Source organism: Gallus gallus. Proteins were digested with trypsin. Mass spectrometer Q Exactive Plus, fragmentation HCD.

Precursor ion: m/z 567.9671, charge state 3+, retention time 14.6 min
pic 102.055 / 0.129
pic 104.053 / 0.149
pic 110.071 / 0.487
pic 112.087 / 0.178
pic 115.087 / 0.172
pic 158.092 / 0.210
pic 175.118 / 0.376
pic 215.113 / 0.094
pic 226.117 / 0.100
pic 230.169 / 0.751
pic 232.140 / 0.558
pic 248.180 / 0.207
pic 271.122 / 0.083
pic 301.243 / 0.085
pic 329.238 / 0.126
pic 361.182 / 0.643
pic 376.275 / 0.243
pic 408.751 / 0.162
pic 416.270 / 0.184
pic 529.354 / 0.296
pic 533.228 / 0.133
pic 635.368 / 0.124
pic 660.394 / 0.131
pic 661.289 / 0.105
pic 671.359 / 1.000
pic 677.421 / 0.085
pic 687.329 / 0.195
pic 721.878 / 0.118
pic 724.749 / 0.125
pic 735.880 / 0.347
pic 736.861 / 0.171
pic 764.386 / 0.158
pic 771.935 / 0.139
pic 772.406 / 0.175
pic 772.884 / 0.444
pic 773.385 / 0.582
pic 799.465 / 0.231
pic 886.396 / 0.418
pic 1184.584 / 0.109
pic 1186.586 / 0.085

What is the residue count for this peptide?
Number of residues: 13.

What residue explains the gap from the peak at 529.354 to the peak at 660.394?
The interval measures 131.040 and matches methionine (M), residue mass 131.040.

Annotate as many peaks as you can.
671.359 -> b10++, 230.169 -> whole tag, 361.182 -> y3, 232.140 -> y2, 886.396 -> y8, 175.118 -> y1, 735.880 -> b11++, 529.354 -> b3, 799.465 -> b5-NH3, 158.092 -> y1-NH3, 687.329 -> y12++, 416.270 -> b2, 112.087 -> imm. R-NH3, 408.751 -> b5++, 764.386 -> b12++, 104.053 -> imm. M, 533.228 -> y5, 660.394 -> b4, 102.055 -> imm. E, 329.238 -> b1, 661.289 -> y6, 226.117 -> int. PQ, 215.113 -> y2-NH3, 301.243 -> a1

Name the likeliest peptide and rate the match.
[+229.1629]-VSLMRPQQGDEGR - secure

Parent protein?
Anthrax toxin receptor (ANTXR2, A0A8V0XIC1), residues 456 to 468.

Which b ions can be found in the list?
b1, b2, b3, b4, b5, b10, b11 and b12.

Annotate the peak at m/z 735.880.
m/z: 735.880 | Ion: b11++ | Description: the first 11 residues (VSLMRPQQGDE), charge 2+